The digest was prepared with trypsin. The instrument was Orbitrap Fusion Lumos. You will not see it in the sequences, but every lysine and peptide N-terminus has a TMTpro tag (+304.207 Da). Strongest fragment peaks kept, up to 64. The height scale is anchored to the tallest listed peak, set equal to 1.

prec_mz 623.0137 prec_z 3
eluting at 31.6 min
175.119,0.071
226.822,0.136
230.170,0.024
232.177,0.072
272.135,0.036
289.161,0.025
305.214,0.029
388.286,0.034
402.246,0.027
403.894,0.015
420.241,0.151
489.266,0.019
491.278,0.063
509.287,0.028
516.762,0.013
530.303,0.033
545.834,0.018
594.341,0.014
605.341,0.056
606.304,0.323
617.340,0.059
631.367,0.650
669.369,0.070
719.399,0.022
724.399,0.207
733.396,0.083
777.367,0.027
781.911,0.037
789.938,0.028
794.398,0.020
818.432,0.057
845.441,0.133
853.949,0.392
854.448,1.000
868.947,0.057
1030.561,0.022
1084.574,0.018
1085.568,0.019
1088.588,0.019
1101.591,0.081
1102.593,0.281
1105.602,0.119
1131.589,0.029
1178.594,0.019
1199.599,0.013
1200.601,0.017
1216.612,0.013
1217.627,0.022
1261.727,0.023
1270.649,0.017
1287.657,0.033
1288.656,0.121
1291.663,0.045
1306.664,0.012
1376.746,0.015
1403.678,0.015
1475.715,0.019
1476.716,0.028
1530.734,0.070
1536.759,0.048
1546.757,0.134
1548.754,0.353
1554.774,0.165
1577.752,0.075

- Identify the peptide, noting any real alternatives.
  DAN[+0.9840]GNKQQINR
Probability correct: 99%

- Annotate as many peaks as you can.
  175.12 = y1, 289.16 = y2, 402.25 = y3, 530.30 = y4, 545.83 = y6^2, 1261.73 = y8, 631.37 = y8^2, 1376.75 = y9, 724.40 = y10^2, 420.24 = b1, 491.28 = b2, 606.30 = b3, 777.37 = b5, 605.34 = b6^2, 669.37 = b7^2, 733.40 = b8^2, 789.94 = b9^2, 272.14 = y2-NH3, 594.34 = y7-NH3^2, 617.34 = parent-NH3^3, 719.40 = int N[+0.9840]GNK, 305.21 = whole tag

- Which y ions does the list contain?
  y1, y2, y3, y4, y6, y8, y9 and y10.